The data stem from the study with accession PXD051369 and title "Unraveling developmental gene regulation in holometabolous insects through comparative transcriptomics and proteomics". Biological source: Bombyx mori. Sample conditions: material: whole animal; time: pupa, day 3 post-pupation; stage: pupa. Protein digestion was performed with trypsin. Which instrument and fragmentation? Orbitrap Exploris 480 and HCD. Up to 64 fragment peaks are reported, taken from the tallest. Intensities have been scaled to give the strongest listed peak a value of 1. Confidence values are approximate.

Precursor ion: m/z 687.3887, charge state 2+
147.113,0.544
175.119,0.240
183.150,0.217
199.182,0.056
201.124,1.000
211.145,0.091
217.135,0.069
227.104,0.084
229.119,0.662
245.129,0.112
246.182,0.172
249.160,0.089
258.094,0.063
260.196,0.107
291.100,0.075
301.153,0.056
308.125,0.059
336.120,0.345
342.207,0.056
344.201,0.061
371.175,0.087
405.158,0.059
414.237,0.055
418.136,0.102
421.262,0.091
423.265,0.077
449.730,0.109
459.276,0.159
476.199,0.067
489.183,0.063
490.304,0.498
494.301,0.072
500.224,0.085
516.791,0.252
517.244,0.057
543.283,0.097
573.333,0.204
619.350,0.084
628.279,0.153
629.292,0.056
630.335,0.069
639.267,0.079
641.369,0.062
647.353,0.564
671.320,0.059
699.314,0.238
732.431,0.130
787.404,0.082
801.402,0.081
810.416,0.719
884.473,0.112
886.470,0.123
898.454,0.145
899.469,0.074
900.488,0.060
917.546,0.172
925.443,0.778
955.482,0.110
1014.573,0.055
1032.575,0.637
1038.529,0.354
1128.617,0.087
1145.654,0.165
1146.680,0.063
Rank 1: DLLDGKLEPFVK (99%)
Molecular formula: C64H104N14O19; Calculated mass: 1372.7602 Da; Precursor error: +1.9 ppm; Share of listed intensity explained: 45%; Cleavages seen: 8 of 11; Source protein: Protein disulfide-isomerase (erp57, Q587N3); Protein's organism: Bombyx mori; Observed mass: 1372.763 Da; Residues whose order the peaks leave open: D1-L2, G5-K6, P9-F10
Explained peaks:
y1	147.113
a2	201.124
int(PF-CO)	217.135
int(EP)	227.104
b2	229.119
int(PF)	245.129
y2	246.182
int(DGK)	301.153
b3	342.207
int(LDGK)	414.237
y8²⁺	459.276
y4	490.304
y9²⁺	516.791
y10²⁺	573.333
y5	619.350
y6	732.431
b8	884.473
y8	917.546
y9-H2O	1014.573
y9	1032.575
y10	1145.654
Further peaks fit a co-eluting peptide: DGYIDYPEFVR, charge 2, m/z 687.32; its peaks: y1 175.119, b3 336.120, y5 647.353, y6 810.416, y7 925.443, y8 1038.529